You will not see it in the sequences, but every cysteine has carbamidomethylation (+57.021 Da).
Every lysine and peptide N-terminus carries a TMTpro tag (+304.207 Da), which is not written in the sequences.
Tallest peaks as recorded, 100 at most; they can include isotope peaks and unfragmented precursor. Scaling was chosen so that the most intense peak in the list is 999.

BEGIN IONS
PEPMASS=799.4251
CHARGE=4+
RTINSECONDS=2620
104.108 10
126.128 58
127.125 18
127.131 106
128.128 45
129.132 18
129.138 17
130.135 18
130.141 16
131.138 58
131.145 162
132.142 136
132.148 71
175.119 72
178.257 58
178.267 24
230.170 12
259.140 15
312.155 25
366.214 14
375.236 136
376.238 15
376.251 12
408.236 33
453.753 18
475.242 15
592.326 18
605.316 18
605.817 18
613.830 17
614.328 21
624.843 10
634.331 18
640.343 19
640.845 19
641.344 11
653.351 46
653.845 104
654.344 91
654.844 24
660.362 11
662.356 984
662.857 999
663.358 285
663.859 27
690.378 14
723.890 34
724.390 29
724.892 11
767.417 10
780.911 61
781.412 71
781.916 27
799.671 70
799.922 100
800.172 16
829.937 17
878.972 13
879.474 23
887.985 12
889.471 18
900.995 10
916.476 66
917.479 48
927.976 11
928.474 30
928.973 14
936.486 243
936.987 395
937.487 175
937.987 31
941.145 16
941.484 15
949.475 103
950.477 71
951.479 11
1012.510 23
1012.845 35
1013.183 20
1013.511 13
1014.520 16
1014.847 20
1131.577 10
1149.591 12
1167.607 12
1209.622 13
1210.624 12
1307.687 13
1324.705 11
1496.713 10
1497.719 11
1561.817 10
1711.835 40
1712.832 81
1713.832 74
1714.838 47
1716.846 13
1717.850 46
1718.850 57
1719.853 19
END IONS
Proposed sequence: ASEASRPIMAQNPVDPPGRPEVTDVTR [strong, 90%]
Modified residues: only the fixed ones; Formula: C129[13C]7H225N39[15N]2O45S; Theoretical neutral mass: 3193.6474 Da; Precursor mass error: +7.5 ppm; Source protein: Titin (Ttn, A2ASS6); Precursor neutral mass: 3193.671 Da
Labelled peaks: 175.119 y1, 375.236 y3, 690.378 y6, 916.476 y8, 613.830 y11++, 662.356 y12++, 376.251 b1, 592.326 b3, 453.753 b6++, 723.890 b11++, 780.911 b12++, 878.972 b14++, 936.486 b15++, 259.140 y2-NH3, 1209.622 y11-NH3, 605.316 y11-NH3++, 653.351 y12-H2O++, 653.845 y12-NH3++, 889.471 b6-NH3, 927.976 b15-NH3++, 1131.577 b19-NH3++, 312.155 int(PVD), 408.236 int(PPGR), 634.331 int(PPGRPE), 126.128 reporter, 127.125 reporter, 127.131 reporter, 128.128 reporter, 129.132 reporter, 129.138 reporter, 130.135 reporter, 130.141 reporter, 131.138 reporter, 131.145 reporter, 132.142 reporter, 132.148 reporter, 376.238 y3 13C, 605.817 y11-NH3++ 13C, 614.328 y11++ 13C, 654.344 y12-NH3++ 13C, 654.844 y12-NH3++ 13C2, 662.857 y12++ 13C, 663.358 y12++ 13C2, 663.859 y12++ 13C3, 724.390 b11++ 13C, 724.892 b11++ 13C2, 781.412 b12++ 13C, 781.916 b12++ 13C2, 879.474 b14++ 13C, 917.479 y8 13C, 936.987 b15++ 13C, 937.487 b15++ 13C2, 937.987 b15++ 13C3, 1210.624 y11-NH3 13C

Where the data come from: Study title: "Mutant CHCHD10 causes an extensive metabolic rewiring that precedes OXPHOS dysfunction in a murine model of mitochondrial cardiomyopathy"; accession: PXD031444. Organism of origin: Mus musculus. Recorded for this sample: material: heart. The peptides come from proteins digested with trypsin. The mass spectrometer used was Orbitrap Fusion Lumos, with HCD as the fragmentation method.